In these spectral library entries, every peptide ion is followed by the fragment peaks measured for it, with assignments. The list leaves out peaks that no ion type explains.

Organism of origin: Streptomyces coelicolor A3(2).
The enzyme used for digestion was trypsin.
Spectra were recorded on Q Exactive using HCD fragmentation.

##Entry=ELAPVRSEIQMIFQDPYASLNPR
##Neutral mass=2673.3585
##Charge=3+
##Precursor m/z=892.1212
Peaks
101.071: 7 imm(Q)
102.055: 4 a1
104.052: 4 imm(M)
120.080: 49 imm(F)
136.075: 23 imm(Y)
169.095: 4 int(AP)
169.132: 5 int(PV-28)
175.118: 16 y1
183.111: 4 int(SL-18)
197.127: 15 int(PV)
201.122: 15 int(SL)
213.084: 4 int(DP)
214.154: 5 int(IQ-28)
215.137: 20 a2
233.127: 10 int(PY-28)
233.163: 13 int(IF-28)
242.149: 4 int(IQ)
243.132: 14 b2
244.091: 3 int(QD)
255.144: 6 y2-17
261.122: 6 int(PY)
261.158: 6 int(IF)
272.170: 17 y2
276.133: 5 int(FQ)
325.186: 3 b6-17^2
386.212: 5 y3
391.156: 11 int(FQD)
459.244: 3 y8^2
562.307: 5 b10^2
586.324: 15 y5
627.826: 4 b11^2
657.357: 20 y6
753.415: 6 b7
820.420: 5 y7
864.457: 5 b8-18
882.463: 11 b8
899.462: 3 y8-18
917.476: 100 y8
995.535: 4 b9
1032.496: 22 y9
1123.600: 18 b10
1160.574: 6 y10
1254.640: 13 b11
1307.616: 15 y11
1367.728: 5 b12
Estimated probability: 0.99

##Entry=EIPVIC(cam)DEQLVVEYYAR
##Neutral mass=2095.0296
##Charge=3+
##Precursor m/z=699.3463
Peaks
101.071: 8 imm(Q)
102.055: 16 a1
136.075: 34 imm(Y)
158.091: 8 y1-17
169.132: 44 int(PV-28)
171.147: 8 int(VV-28)
175.118: 29 y1
197.127: 56 int(PV)
199.142: 2 int(VV)
207.111: 3 int(YA-28)
215.137: 55 a2
225.122: 3 b2-18
235.106: 2 int(YA)
243.132: 9 b2
246.154: 10 y2
265.116: 3 int(EY-28)
274.119: 9 int(IC(cam))
276.062: 11 int(C(cam)D)
293.110: 3 int(EY)
310.210: 12 int(IPV)
322.175: 3 b3-18
327.130: 3 int(YY)
328.185: 4 int(VVE)
389.145: 4 int(IC(cam)D)
392.184: 9 y6-17^2
405.104: 13 int(C(cam)DE)
409.216: 13 y3
439.253: 3 b4
470.240: 9 int(PVIC(cam))
533.160: 8 int(C(cam)DEQ)
555.252: 4 y4-17
572.279: 46 y4
585.267: 18 int(PVIC(cam)D)
683.309: 9 y5-18
701.320: 60 y5
714.306: 12 int(PVIC(cam)DE)
783.367: 3 y6-17
800.387: 100 y6
899.456: 37 y7
927.455: 3 y15^2
1084.484: 3 b9
Estimated probability: 0.95

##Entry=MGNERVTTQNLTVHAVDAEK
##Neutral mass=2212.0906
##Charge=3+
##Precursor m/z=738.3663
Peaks
101.071: 9 imm(Q)
104.053: 21 imm(M)
110.071: 84 imm(H)
129.101: 100 y1-18
130.085: 54 y1-17
147.112: 40 y1
258.141: 20 y2-18
347.190: 31 y3
385.192: 12 y7^2
462.216: 27 y4
561.288: 11 y5
566.257: 11 b10^2
588.248: 8 b5
632.324: 33 y6
687.314: 7 b6
769.381: 58 y7
788.365: 10 b7
868.447: 28 y8
969.487: 45 y9
1017.478: 21 b9
1131.506: 13 b10
1132.505: 13 b10 iso1
1444.708: 10 b13
Estimated probability: 0.99

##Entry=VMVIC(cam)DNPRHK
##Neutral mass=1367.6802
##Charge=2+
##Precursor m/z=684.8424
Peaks
104.053: 7 imm(M)
110.071: 57 imm(H)
112.086: 7 imm(R-17)
129.101: 37 y1-18
130.085: 8 y1-17
203.120: 70 a2
212.100: 6 int(NP)
231.114: 100 b2
266.159: 9 y2-18
284.170: 5 y2
330.182: 25 b3
463.713: 7 y7^2
537.323: 23 y4
651.363: 32 y5
676.336: 6 precursor-17^2
926.416: 44 y7
1039.503: 36 y8
1138.561: 21 y9
Estimated probability: 0.99

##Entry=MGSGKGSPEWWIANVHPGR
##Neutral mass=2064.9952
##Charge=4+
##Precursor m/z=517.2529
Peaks
104.052: 17 imm(M)
110.071: 27 imm(H)
112.086: 2 imm(R-17)
127.050: 2 int(GS-18)
127.086: 2 int(PG-28)
145.060: 2 int(GS)
155.080: 3 int(PG)
157.133: 3 int(IA-28)
158.092: 4 y1-17
159.090: 100 imm(W)
161.073: 2 a2
175.118: 17 y1
185.128: 4 int(IA)
186.086: 6 int(AN)
186.122: 9 int(GK)
189.068: 4 b2
199.106: 4 int(PE-28)
227.100: 7 int(PE)
232.138: 3 y2
233.628: 3 y4^2
235.117: 5 int(HP)
237.132: 3 int(VH)
272.173: 12 int(WI-28)
299.168: 3 int(IAN)
300.168: 3 int(WI)
311.179: 2 y3-18
312.164: 12 y3-17
329.190: 44 y3
340.186: 2 y6^2
345.168: 3 int(WW-28)
351.175: 3 int(NVH)
373.163: 3 int(WW)
375.701: 5 y7^2
413.181: 3 int(PEW)
422.210: 5 int(ANVH)
432.242: 2 y8^2
448.236: 2 y4-18
466.249: 19 y4
565.315: 7 y5
587.256: 2 b7-18
605.261: 3 b7
662.330: 2 y6-17
679.357: 12 y6
750.394: 26 y7
831.359: 4 b9
863.476: 10 y8
1017.434: 2 b10
1049.552: 3 y9
Estimated probability: 0.99